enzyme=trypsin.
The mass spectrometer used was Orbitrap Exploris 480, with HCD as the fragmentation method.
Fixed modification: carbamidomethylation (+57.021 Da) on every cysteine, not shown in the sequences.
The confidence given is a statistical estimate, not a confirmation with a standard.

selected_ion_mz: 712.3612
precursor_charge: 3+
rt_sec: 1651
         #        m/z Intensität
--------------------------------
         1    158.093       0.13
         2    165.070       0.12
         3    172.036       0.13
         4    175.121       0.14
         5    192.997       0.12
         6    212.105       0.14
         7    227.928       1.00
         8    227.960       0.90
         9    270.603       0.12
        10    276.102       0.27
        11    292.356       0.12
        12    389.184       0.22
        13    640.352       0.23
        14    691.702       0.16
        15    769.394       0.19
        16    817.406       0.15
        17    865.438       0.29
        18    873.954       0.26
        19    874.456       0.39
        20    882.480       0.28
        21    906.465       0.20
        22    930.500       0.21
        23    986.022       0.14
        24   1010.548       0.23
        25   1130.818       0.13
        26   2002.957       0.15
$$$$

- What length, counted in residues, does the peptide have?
  It contains 17 residues.

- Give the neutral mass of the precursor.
  2134.062 Da, calculated as (m/z − 1.00728) × 3.

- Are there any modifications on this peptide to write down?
  Yes, list oxidation on M1.

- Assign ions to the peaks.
  175.121  y1
640.352  y5
769.394  y6
882.480  y7
1010.548  y8
817.406  y13^2
873.954  y14^2
930.500  y15^2
276.102  b2
389.184  b3
158.093  y1-NH3
865.438  y7-NH3
986.022  y16-NH3^2
212.105  b2-CH4SO
874.456  y14^2 iso1

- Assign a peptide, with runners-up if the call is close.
  M(+15.99)QILEDHNKQLESQLHR (confident, 99%)

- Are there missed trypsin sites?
  n = 1; after K9.

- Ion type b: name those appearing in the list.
  b2 and b3.

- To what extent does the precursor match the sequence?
  Error in ppm: +1.3 (calculated m/z 712.3603).

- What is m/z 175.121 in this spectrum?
  That's y1 at m/z 175.121, in other words the last residue (R), charge 1+.